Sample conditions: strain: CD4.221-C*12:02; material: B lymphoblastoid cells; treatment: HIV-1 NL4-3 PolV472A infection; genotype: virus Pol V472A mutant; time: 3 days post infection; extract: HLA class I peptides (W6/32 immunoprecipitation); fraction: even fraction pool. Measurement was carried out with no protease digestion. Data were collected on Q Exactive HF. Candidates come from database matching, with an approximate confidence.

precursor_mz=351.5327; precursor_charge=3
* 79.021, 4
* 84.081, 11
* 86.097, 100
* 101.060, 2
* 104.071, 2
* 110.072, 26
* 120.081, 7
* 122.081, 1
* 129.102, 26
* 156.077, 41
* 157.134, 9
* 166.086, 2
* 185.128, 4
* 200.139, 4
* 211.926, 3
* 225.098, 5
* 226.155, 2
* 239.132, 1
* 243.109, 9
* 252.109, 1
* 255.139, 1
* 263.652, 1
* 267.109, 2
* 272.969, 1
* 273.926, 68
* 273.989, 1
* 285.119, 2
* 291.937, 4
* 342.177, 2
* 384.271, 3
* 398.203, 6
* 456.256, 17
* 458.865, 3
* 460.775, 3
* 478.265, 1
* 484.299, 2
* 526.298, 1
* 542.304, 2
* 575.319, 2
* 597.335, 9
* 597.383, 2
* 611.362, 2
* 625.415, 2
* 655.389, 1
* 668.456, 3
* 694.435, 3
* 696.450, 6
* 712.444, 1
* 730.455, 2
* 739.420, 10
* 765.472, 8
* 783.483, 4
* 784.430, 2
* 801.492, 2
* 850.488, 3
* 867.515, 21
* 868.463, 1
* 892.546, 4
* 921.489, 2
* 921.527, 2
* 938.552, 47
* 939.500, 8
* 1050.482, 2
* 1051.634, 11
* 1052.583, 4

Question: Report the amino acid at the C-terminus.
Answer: Histidine [H].

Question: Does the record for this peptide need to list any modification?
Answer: No, none.

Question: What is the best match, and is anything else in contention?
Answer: IARDAKIEH
Assignment confidence: 0.99

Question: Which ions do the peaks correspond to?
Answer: 156.077 is y1 | 285.119 is y2 | 398.203 is y3 | 526.298 is y4 | 263.652 is y4++ | 597.335 is y5 | 868.463 is y7 | 939.500 is y8 | 185.128 is b2 | 456.256 is b4 | 655.389 is b6 | 267.109 is y2-H2O | 255.139 is y4-NH3++ | 921.489 is y8-H2O | 157.134 is a2 | 1052.583 is parent | 200.139 is int(AK) | 84.081 is imm(K-NH3) | 86.097 is imm(L/I) | 110.072 is imm(H)

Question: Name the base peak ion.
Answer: m/z: 86.097 | Ion: imm(L/I) | Description: the immonium ion of leucine or isoleucine

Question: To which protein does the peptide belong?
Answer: Ankyrin repeat and KH domain-containing protein 1 (ANKHD1, Q8IWZ3, Homo sapiens), residues 1075 to 1083.